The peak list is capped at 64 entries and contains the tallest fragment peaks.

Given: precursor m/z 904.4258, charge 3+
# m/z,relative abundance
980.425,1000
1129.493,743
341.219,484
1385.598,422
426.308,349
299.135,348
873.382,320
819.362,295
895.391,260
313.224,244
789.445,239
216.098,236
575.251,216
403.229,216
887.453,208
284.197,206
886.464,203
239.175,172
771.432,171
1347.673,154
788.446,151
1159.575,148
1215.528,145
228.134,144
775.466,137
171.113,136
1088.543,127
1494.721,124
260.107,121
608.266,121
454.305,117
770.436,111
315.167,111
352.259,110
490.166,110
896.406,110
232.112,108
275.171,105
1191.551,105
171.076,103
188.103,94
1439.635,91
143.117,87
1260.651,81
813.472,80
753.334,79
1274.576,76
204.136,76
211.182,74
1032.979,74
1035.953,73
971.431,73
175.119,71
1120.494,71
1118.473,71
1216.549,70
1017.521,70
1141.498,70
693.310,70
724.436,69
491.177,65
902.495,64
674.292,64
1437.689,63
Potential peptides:
* GLLGLP[Oxidation]GQP[Oxidation]GPP[Oxidation]GHP[Oxidation]GPP[Oxidation]GEP[Oxidation]GMDGAAGK: very low, 30%
Labelled peaks: a2 (143.117), P[Oxidation]G internal (171.076), b2 (171.113), y2 (204.136), y3 (275.171), b3 (284.197), P[Oxidation]GQ internal (299.135), a4 (313.224), b4 (341.219), y5 (403.229), a5 (426.308), b5 (454.305), y13(2+) (608.266), y15(2+) (693.310), y9 (819.362), y19(2+) (895.391), y21-H2O(2+) (971.431), y21(2+) (980.425), y22-NH3(2+) (1035.953), y12 (1118.473), y24-H2O(2+) (1120.494), y24(2+) (1129.493), y13 (1215.528), b28-NH3(2+) (1274.576), y15 (1385.598)

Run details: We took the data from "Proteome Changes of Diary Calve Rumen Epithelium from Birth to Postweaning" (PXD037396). The material is from Bos taurus. The sample: strain: Holstein; material: rumen epithelium. Digest: trypsin. MS instrument: Q Exactive HF | fragmentation: HCD.